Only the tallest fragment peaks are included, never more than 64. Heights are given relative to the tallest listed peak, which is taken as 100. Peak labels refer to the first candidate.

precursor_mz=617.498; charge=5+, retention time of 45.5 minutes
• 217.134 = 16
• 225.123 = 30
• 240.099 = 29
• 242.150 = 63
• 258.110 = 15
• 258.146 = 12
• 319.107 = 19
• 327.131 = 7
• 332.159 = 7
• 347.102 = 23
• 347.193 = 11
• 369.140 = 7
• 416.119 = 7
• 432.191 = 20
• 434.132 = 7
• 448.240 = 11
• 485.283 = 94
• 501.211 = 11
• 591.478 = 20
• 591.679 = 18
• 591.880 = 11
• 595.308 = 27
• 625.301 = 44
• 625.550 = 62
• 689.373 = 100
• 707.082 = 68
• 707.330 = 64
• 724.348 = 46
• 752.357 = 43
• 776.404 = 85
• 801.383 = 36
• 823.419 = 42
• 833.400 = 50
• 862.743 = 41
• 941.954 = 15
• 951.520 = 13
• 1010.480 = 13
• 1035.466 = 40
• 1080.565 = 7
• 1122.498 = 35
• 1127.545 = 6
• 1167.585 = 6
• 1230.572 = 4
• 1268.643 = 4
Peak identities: y3 347.193; y4 448.240; y5 595.308; y6 724.348; y7 823.419; y8 951.520; y9 1080.565; y10 1167.585; y11 1268.643; y17(2+) 941.954; y18(2+) 1010.480; y20(2+) 1127.545; y22(3+) 833.400; b2 242.150; y2-H2O 258.146; y6-NH3 707.330; b2-NH3 225.123; b20-NH3(2+) 1122.498; internal SPF 332.159
Candidates, best first:
1. LQQESPFSFHGNKAEDTSEKVEFTAEK (prob. 0.99)
Calculated mass: 3082.4520 Da
Source protein: Nuclear pore complex protein Nup50 (Nup50, Q9JIH2)
Position in protein: 230-256
Protein's organism: Mus musculus
Measured neutral mass: 3082.454 Da

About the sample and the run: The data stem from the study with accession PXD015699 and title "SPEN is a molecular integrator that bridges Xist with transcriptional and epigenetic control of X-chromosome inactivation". The specimen is from Mus musculus. Sample details: material: nuclear extract; extract: GFP-trap immunoprecipitate. Enzyme used for proteolysis: trypsin. Instrument used: Q Exactive HF-X. Fragmentation used: HCD.